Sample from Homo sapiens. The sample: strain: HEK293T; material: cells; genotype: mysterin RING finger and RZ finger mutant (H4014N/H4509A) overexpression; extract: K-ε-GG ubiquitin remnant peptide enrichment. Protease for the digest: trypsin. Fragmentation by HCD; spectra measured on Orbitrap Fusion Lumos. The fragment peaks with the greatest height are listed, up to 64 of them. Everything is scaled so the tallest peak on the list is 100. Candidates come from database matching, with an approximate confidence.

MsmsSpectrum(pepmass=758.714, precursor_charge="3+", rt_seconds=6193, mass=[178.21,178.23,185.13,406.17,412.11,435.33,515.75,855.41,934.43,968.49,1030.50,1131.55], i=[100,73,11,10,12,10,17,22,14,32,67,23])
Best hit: DAVMSHTLIYIPSYFDFVR
ID confidence: about even
Neutral mass: 2273.120 Da
Fragment ions:
* 1030.50 = y8
* 968.49 = b9
* 1131.55 = b10
* 855.41 = b8
* 515.75 = y8 2+